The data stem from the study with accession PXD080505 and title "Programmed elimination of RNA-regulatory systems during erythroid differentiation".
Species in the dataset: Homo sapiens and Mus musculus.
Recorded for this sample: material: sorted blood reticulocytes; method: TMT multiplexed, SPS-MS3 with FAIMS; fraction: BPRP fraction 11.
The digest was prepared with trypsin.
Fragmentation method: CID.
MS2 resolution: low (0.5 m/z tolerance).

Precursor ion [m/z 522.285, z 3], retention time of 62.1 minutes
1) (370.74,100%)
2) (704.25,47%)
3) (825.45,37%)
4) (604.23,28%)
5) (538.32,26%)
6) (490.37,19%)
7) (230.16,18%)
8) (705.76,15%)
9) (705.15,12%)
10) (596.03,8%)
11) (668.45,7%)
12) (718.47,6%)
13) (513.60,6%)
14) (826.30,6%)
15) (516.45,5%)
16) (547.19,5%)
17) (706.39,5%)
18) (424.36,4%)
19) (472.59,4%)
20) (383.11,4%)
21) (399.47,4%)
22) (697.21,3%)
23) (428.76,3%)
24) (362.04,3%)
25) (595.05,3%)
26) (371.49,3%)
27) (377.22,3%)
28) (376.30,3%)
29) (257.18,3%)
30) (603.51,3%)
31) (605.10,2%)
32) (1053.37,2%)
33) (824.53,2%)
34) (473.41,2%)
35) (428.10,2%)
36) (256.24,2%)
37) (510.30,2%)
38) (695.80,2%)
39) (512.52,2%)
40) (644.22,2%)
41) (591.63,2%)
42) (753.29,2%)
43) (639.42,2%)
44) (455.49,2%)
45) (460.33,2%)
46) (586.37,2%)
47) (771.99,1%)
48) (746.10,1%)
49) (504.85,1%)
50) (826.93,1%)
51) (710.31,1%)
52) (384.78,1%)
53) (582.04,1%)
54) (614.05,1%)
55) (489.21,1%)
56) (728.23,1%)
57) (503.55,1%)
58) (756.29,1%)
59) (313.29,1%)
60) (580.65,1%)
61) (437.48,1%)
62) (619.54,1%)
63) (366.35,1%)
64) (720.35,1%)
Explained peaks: -
Assignment: unknown